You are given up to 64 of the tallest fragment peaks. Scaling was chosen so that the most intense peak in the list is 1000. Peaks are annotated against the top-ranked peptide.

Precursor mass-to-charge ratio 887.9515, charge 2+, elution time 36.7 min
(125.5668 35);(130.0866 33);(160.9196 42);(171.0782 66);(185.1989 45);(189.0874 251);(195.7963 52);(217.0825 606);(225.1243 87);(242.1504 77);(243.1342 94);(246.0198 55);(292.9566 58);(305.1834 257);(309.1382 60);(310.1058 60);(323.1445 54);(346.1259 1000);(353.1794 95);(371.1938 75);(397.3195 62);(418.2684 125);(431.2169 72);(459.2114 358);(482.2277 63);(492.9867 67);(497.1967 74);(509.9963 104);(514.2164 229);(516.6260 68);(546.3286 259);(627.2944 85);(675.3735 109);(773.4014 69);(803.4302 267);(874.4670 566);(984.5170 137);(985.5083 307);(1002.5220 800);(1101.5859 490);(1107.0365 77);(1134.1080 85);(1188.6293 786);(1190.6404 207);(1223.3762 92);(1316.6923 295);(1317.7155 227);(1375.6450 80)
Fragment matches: {"y3 +GTK": 305.1834, "y4 +L": 418.2684, "y6 +GA": 546.3286, "y7 +E": 675.3735, "y8 +Q": 803.4302, "y9 +A": 874.4670, "y10 +Q": 1002.5220, "y11 +V": 1101.5859, "y12 +S": 1188.6293, "y13 +Q": 1316.6923, "b2 +SE": 217.0825, "b3 +E": 346.1259, "b4 +L": 459.2114, "y1-17": 130.0866, "y10-18": 984.5170, "y10-17": 985.5083, "a2": 189.0874, "a4": 431.2169, "int EL-18": 225.1243, "int LQ": 242.1504, "int EL": 243.1342, "int ELQ": 371.1938}
Best match: SEELQSVQAQEGALGTK
How sure: 0.99
Modifications: none
Elemental formula: C73H123N21O30
Calculated mass: 1773.8745 Da
Error: +7.9 ppm
Organism: Homo sapiens
Neutral mass: 1773.888 Da

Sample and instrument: The biological material was derived from Homo sapiens. Fragmentation method: HCD.